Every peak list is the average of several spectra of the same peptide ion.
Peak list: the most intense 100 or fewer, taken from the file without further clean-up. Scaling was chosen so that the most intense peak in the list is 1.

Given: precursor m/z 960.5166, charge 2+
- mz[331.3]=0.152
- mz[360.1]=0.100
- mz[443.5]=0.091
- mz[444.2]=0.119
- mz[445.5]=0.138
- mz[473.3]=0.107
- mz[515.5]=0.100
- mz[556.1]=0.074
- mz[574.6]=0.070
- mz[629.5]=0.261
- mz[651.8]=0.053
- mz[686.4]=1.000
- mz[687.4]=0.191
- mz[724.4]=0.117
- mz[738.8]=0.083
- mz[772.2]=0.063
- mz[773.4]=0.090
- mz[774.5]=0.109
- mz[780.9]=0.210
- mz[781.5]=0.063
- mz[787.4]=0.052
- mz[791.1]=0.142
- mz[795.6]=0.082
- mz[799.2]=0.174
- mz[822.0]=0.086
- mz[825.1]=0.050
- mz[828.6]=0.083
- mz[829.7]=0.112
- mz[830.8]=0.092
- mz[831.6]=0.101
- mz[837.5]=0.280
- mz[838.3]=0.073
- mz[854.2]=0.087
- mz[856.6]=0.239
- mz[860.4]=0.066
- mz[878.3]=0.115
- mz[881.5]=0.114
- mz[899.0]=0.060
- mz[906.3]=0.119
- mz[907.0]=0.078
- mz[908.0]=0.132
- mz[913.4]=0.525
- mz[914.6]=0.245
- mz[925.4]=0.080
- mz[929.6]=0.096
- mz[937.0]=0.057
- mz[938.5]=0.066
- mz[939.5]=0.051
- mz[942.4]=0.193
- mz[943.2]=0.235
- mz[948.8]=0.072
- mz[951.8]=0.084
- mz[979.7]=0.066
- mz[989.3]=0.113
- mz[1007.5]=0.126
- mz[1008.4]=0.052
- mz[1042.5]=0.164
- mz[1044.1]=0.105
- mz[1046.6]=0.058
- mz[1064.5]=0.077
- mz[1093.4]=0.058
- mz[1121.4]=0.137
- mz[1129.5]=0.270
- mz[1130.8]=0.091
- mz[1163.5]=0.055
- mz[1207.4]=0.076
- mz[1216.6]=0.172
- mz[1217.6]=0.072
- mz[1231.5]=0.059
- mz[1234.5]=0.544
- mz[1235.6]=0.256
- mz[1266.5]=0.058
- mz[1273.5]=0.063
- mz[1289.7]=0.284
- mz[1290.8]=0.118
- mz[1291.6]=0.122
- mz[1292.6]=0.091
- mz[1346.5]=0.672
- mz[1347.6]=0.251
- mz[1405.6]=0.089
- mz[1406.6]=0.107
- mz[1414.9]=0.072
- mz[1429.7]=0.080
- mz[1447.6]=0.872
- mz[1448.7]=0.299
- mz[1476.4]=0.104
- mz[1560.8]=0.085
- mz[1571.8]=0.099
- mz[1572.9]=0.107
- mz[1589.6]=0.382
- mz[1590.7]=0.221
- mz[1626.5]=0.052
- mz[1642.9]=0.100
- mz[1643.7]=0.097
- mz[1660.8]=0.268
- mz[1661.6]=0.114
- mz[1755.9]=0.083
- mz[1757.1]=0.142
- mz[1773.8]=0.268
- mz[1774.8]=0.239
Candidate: FVLITGC(cam)SEGGIGNALALK (near certain)
PTMs: carbamidomethylation on C7
Theoretical neutral mass: 1919.0186 Da
Explained intensity: 70%
Protein's organism: Schizosaccharomyces pombe
Order not fixed by the main ion series: F1-V2
Interpreted peaks: y3 +ALK = 331.3; y4 +L = 444.2; y6 +NA = 629.5; y7 +G = 686.4; y8 +I = 799.2; y9 +G = 856.6; y10 +G = 913.4; y11 +E = 1042.5; y12 +S = 1129.5; y13 +C(cam) = 1289.7; y14 +G = 1346.5; y15 +T = 1447.6; y15(2+) = 724.4; y16 +I = 1560.8; y16(2+) = 780.9; y17(2+) +L = 837.5; b3 +FVL = 360.1; b4 +I = 473.3; b7 +TGC(cam) = 791.1; b8 +S = 878.3; b9 +E = 1007.5; b10 +G = 1064.5; b11 +G = 1121.4; b12 +I = 1234.5; b13 +G = 1291.6; b14 +N = 1405.6; b16 +AL = 1589.6; b17 +A = 1660.8; b18 +L = 1773.8; y15-H2O = 1429.7; b7-H2O = 773.4; b8-H2O = 860.4; b9-H2O = 989.3; b12-H2O = 1216.6; b13-H2O = 1273.5; b16-H2O = 1571.8; a11 = 1093.4; b18-H2O or y18-NH3 = 1755.9; y7 13C = 687.4; y10 13C = 914.6; b9 13C = 1008.4; b12-H2O 13C = 1217.6; b12 13C = 1235.6; y13 13C = 1290.8; b13 13C = 1292.6; y14 13C = 1347.6; y15 13C = 1448.7; b16 13C = 1590.7; b18 13C = 1774.8

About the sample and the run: The biological source of the sample is Schizosaccharomyces pombe. Acquired with CID fragmentation. Fragment m/z values are accurate only to about 0.5.